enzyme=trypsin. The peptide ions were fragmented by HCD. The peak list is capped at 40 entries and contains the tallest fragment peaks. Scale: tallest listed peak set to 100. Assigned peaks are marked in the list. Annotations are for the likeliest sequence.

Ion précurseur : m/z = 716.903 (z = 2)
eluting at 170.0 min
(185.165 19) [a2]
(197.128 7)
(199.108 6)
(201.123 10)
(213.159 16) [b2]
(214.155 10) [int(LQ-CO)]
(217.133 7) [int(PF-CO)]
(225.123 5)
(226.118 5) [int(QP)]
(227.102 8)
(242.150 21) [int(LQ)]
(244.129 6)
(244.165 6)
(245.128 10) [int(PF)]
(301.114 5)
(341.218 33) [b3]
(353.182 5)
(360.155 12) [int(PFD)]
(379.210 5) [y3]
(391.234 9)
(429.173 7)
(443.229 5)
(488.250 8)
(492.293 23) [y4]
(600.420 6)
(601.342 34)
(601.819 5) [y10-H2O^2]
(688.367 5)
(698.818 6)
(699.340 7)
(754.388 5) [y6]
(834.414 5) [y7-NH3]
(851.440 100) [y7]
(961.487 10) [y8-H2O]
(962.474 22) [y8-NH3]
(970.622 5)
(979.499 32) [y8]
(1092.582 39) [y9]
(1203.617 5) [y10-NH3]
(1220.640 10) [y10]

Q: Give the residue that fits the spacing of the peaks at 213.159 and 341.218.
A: That is a gap of 128.059, so it matches glutamine (Q) (residue mass 128.059).

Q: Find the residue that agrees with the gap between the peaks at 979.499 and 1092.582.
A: The residue matching the gap of 113.083 is leucine or isoleucine (L/I), residue mass 113.084.

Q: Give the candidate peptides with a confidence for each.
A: VLQIQPFDIFRG (confidence 99%)

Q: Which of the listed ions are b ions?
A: b2 and b3.

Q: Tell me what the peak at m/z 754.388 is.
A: m/z 754.388 is y6: the last 6 residues (FDIFRG), charge 1+.

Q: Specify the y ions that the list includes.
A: y3, y4, y6, y7, y8, y9 and y10.